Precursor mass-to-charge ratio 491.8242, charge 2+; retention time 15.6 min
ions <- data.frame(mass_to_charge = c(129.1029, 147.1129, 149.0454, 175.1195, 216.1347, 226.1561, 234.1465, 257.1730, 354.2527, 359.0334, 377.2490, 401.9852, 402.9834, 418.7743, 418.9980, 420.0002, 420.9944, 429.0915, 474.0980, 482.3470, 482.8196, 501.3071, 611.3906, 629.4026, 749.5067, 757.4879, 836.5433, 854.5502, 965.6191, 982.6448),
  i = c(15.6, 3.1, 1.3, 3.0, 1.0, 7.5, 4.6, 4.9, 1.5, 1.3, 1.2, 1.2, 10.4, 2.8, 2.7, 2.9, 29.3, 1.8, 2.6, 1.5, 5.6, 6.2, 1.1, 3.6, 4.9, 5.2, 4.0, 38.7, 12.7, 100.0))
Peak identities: 129.10: y1-H2O | 147.11: y1 | 216.13: y2-H2O | 226.16: b2 | 234.15: y2 | 354.25: b3 | 418.77: b8++ | 482.35: b4 | 482.82: parent-H2O++ | 501.31: y5 | 611.39: y6-H2O | 629.40: y6 | 749.51: b7 | 836.54: b8 | 854.55: y8 | 982.64: parent
Candidate: KPKKPAVSK [99%]
PTMs: none | Elemental formula: C45H83N13O11 | Monoisotopic mass: 981.6335 Da | Precursor error: +0.4 ppm | Cleavages seen: 6 of 8 | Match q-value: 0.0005 | Source protein: Histone H1.1 (H1-1, P43275) | Location: 152-160 | Residues whose order the peaks leave open: P5-V7

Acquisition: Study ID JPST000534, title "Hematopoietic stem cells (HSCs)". Biological source: Mus musculus. The sample: material: hematopoietic stem cells. Protease: trypsin. Measured on Orbitrap Fusion Lumos.